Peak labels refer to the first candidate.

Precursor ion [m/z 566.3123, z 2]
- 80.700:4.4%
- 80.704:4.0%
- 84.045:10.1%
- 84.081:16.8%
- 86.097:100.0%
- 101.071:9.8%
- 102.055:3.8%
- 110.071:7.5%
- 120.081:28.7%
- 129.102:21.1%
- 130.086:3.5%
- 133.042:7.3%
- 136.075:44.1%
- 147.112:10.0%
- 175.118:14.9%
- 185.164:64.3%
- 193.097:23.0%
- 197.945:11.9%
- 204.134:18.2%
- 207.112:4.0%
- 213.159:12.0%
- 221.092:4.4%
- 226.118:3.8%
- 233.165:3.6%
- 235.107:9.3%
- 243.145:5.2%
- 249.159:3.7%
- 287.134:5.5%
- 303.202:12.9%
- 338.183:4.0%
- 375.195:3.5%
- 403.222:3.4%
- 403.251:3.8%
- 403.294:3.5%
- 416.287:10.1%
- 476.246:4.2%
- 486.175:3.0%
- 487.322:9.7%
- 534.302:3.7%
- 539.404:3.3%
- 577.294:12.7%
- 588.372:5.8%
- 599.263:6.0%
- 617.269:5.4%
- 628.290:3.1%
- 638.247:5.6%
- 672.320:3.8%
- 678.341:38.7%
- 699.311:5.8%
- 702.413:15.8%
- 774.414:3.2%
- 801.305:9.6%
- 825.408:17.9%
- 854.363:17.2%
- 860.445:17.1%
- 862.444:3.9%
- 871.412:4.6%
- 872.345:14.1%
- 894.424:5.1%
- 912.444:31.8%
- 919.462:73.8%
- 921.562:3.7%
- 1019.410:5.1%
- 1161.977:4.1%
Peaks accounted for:
m/z 147.112: y(1) +K
m/z 204.134: y(2) +G
m/z 303.202: y(3) +V
m/z 416.287: y(4) +L
m/z 487.322: y(5) +A
m/z 588.372: y(6) +T
m/z 702.413: y(7) +N
m/z 862.444: y(8) +C(+57.02)
m/z 919.462: y(9) +G
m/z 213.159: b(2) +VL
m/z 129.102: y(1)-H2O
m/z 130.086: y(1)-NH3
m/z 699.311: b(7)-NH3
m/z 185.164: a(2)
m/z 287.134: NTA internal
m/z 84.081: Imm-K-NH3
m/z 86.097: Imm-L/I
m/z 133.042: Imm-C(cam)
Sequence: VLGC(+57.02)NTALVGK, 99%
Calculated mass: 1130.6118 Da
Precursor mass error: -1.5 ppm
Intensity explained: 48%
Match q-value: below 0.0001
Protein match: Ribokinase (G4VBK5)
Location: 52-62
Observed mass: 1130.610 Da
Residues the ladder does not order: V1-L2
Likely also present: GYSFTTTAER (2+), giving y(1) 175.118, b(2) 221.092, y(3) 375.195, y(4) 476.246, y(5) 577.294, y(6) 678.341, y(7) 825.408, y(8) 912.444

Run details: Source organism: Schistosoma mansoni. Sample details: material: esophageal fragment of adult worm; time: adult, 45 days after mouse infection. Proteolysis was carried out with trypsin. Instrument | Q Exactive HF.